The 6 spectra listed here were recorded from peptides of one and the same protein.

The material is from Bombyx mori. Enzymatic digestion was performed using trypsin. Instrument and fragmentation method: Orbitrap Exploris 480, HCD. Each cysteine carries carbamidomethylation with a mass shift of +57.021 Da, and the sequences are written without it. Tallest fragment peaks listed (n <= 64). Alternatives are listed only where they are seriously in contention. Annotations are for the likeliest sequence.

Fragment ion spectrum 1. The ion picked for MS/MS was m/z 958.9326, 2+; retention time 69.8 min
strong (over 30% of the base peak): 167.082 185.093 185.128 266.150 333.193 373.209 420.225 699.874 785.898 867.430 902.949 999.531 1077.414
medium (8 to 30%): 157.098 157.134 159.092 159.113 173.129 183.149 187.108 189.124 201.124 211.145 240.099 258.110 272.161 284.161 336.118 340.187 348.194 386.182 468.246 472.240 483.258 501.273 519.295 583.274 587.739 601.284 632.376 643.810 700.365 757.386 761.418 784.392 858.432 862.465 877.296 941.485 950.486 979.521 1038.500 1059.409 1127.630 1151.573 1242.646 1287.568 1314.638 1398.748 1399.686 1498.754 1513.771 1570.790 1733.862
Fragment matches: 173.129 (a2); 189.124 (y2); 201.124 (b2); 266.150 (internal PSV-H2O); 272.161 (b3); 284.161 (internal PSV); 340.187 (internal PIE); 373.209 (y4); 468.246 (internal PIEQ); 472.240 (b5); 483.258 (y5-H2O); 501.273 (y5); 583.274 (b6-H2O); 601.284 (b6); 1059.409 (b10-H2O); 1077.414 (b10); 1287.568 (b12)
Best hit: TVAAEESCNDPIEQPSVA
Confidence in the match: very high, 99%
Probable co-eluting peptide: IAYGDGVDKHTELVSWK/2 at m/z 959.49, with 185.128 (b2); 333.193 (y2); 348.194 (b3); 420.225 (y3); 519.295 (y4); 632.376 (y5); 761.418 (y6); 862.465 (y7); 999.531 (y8); 1127.630 (y9); 1242.646 (y10); 1398.748 (y12); 1399.686 (b13); 1498.754 (b14); 1513.771 (y13); 1570.790 (y14); 1733.862 (y15)

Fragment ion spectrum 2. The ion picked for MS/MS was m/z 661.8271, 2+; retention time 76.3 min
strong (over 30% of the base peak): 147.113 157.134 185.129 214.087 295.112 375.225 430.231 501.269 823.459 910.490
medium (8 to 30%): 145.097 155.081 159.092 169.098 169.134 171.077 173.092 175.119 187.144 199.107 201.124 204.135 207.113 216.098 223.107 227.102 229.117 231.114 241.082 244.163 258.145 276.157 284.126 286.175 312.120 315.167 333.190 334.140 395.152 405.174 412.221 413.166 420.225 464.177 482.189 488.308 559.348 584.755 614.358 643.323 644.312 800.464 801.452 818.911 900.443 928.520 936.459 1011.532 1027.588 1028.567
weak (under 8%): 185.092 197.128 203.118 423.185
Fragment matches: 147.113 (y1); 241.082 (b2); 258.145 (y2-H2O); 276.157 (y2); 284.126 (a3); 286.175 (internal TAI); 312.120 (b3); 375.225 (y3); 395.152 (b4-H2O); 413.166 (b4); 423.185 (internal ATSY); 482.189 (b5-H2O); 488.308 (y4); 559.348 (y5); 823.459 (y7); 910.490 (y8); 1011.532 (y9)
Best hit: [Gln->pyro-Glu]-QEATSYTAIVEK
Confidence in the match: very high, 99%

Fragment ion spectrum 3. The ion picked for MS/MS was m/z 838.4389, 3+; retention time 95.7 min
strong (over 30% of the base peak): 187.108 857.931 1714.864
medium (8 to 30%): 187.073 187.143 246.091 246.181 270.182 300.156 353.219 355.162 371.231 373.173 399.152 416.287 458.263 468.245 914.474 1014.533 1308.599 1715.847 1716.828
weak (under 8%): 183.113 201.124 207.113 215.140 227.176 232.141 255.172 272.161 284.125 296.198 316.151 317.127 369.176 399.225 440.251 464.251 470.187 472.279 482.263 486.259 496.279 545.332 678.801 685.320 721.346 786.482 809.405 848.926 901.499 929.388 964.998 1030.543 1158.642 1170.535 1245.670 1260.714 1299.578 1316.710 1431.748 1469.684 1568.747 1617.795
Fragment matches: 183.113 (internal VT-H2O); 187.073 (internal EG); 187.108 (b2); 187.143 (internal TI-CO); 201.124 (internal VT); 215.140 (internal TI); 246.181 (y2); 270.182 (internal GLV); 284.125 (internal PGE); 300.156 (internal EGL); 316.151 (b3); 355.162 (b4-H2O); 371.231 (internal GLVT); 373.173 (b4); 399.152 (internal PGED); 399.225 (internal VEGL); 416.287 (y4); 458.263 (a5); 468.245 (b5-H2O); 470.187 (internal PGEDA); 486.259 (b5); 545.332 (y5); 786.482 (y7); 809.405 (y15^2+); 848.926 (y16-H2O^2+); 857.931 (y16^2+); 901.499 (y8); 914.474 (y17^2+); 964.998 (y18^2+); 1014.533 (y19^2+); 1030.543 (y9); 1158.642 (y10); 1245.670 (y11); 1316.710 (y12); 1431.748 (y13); 1617.795 (y15); 1714.864 (y16)
Best hit: SVEGLVTIPGEDASKEDQIEGLVK
Confidence in the match: very high, 99%

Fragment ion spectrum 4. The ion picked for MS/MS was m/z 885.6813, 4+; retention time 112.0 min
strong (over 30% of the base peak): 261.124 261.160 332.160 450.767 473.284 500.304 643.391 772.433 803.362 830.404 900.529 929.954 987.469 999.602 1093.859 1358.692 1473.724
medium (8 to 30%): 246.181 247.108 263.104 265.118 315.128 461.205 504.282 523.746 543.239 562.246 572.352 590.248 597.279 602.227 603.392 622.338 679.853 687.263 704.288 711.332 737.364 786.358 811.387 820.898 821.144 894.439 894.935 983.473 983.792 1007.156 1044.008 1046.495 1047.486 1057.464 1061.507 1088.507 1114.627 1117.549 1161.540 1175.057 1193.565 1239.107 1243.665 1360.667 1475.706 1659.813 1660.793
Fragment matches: 261.124 (internal PY); 261.160 (b2); 263.104 (internal DF); 332.160 (internal PYA); 450.767 (y8^2+); 461.205 (internal PYAE); 473.284 (y4); 500.304 (y9^2+); 504.282 (internal KDFL); 572.352 (y5); 590.248 (internal PYAEE); 622.338 (y11^2+); 643.391 (y6); 679.853 (y12^2+); 704.288 (internal PYAEEN); 737.364 (y13^2+); 772.433 (y7); 830.404 (y14^2+); 894.439 (y15^2+); 894.935 (y15^2+ iso1); 900.529 (y8); 929.954 (y16^2+); 983.473 (y25^3+); 987.469 (y17^2+); 999.602 (y9); 1007.156 (y26^3+); 1044.008 (y18^2+); 1046.495 (b9-NH3); 1061.507 (y27^3+); 1093.859 (y28^3+); 1114.627 (y10); 1117.549 (y19^2+); 1175.057 (y20^2+); 1239.107 (y21^2+); 1243.665 (y11); 1358.692 (y12); 1473.724 (y13); 1659.813 (y14)
Best hit: LFPYAEENVKDFLDAQWDDEDVKEAVNALR
Confidence in the match: very high, 99%

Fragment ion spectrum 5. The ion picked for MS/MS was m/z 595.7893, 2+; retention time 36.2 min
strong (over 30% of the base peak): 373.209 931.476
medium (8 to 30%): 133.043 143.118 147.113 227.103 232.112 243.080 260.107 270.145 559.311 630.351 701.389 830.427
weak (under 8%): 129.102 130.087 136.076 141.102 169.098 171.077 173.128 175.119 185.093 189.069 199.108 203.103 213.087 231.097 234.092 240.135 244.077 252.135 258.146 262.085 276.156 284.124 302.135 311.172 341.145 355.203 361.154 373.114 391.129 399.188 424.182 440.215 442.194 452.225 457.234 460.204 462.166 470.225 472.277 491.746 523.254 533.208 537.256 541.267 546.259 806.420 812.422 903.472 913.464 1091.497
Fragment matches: 129.102 (y1-H2O); 130.087 (y1-NH3); 133.043 (immonium C(cam)); 147.113 (y1); 199.108 (internal PE-CO); 203.103 (internal TE-CO); 213.087 (internal TE-H2O); 227.103 (internal PE); 231.097 (internal TE); 232.112 (a2); 234.092 (internal CT-CO); 244.077 (internal CT-H2O); 258.146 (y2-H2O); 260.107 (b2); 262.085 (internal CT); 276.156 (y2); 284.124 (internal TEA-H2O); 302.135 (internal TEA); 355.203 (y3-H2O); 361.154 (b3); 373.209 (y3); 391.129 (internal CTE); 457.234 (y9-H2O^2+); 462.166 (internal CTEA); 472.277 (y4); 537.256 (y10-H2O^2+); 546.259 (y10^2+); 559.311 (y5); 630.351 (y6); 701.389 (y7); 812.422 (y8-H2O); 830.427 (y8); 913.464 (y9-H2O); 931.476 (y9); 1091.497 (y10)
Best hit: VCTEAASVPEK
Confidence in the match: very high, 99%

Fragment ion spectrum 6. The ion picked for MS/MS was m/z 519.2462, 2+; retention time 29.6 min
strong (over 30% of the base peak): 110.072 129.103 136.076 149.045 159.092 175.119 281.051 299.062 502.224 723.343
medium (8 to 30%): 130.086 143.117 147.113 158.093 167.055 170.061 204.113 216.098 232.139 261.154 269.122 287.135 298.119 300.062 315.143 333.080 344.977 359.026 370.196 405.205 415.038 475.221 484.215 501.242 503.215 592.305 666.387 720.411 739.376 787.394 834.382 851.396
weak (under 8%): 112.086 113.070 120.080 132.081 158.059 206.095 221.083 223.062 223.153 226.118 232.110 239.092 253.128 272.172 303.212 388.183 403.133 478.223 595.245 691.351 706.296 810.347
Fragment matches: 112.086 (immonium R-NH3); 129.103 (y1-H2O); 130.086 (y1-NH3); 147.113 (y1); 159.092 (immonium W); 298.119 (b2-NH3); 303.212 (y2); 315.143 (b2); 592.305 (y5); 723.343 (y6); 834.382 (y7-NH3); 851.396 (y7)
Best hit: WQMSSDRK
Confidence in the match: very high, 99%

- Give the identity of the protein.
  Enolase-phosphatase E1 (A0A8R2R8M9).